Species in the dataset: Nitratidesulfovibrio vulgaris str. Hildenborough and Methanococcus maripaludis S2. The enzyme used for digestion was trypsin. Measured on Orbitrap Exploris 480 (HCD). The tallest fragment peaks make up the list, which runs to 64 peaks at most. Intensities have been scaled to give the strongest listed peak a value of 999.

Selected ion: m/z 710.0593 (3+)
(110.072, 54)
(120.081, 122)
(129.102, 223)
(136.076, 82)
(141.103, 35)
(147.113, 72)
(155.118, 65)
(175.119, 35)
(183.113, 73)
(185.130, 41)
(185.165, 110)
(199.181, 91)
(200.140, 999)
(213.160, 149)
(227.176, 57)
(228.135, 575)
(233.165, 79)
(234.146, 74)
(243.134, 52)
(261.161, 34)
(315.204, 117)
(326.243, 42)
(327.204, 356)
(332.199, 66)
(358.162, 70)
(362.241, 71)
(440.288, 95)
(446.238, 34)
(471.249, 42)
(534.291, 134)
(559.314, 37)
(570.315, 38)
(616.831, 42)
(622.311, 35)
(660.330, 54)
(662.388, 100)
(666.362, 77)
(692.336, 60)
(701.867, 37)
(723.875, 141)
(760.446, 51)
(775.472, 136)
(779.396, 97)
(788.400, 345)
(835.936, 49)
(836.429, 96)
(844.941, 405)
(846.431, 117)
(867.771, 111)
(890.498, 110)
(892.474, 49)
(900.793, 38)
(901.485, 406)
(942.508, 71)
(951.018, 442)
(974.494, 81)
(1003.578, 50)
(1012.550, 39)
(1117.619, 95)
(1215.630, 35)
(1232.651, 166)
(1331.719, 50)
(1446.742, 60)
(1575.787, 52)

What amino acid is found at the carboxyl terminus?
The residue is lysine (K).

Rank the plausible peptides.
1. NIVLLEDVDNLDIKGDKSK	high

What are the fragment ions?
{"129.102": "y(1)-H2O", "147.113": "y(1)", "185.165": "internal-IV-CO", "199.181": "internal-LL-CO", "200.140": "a(2)", "213.160": "internal-IV", "227.176": "internal-LL", "228.135": "b(2)", "234.146": "y(2)", "243.134": "internal-LE", "326.243": "internal-IVL", "327.204": "b(3)", "358.162": "internal-LED", "362.241": "y(3)", "440.288": "b(4)", "471.249": "internal-LLED", "534.291": "y(5)", "559.314": "y(10)^2+", "616.831": "y(11)^2+", "662.388": "y(6)", "666.362": "y(12)^2+", "723.875": "y(13)^2+", "775.472": "y(7)", "779.396": "y(14)-H2O^2+", "788.400": "y(14)^2+", "835.936": "y(15)-H2O^2+", "836.429": "y(15)-NH3^2+", "844.941": "y(15)^2+", "890.498": "y(8)", "892.474": "y(16)-H2O^2+", "901.485": "y(16)^2+", "942.508": "y(17)-NH3^2+", "951.018": "y(17)^2+", "1003.578": "y(9)", "1117.619": "y(10)", "1215.630": "y(11)-NH3", "1232.651": "y(11)", "1331.719": "y(12)", "1446.742": "y(13)", "1575.787": "y(14)"}

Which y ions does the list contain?
y1, y2, y3, y5, y6, y7, y8, y9, y10, y11, y12, y13, y14, y15, y16 and y17.

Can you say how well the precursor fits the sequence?
That is an error of +6.5 ppm, since the calculated m/z is 710.0547.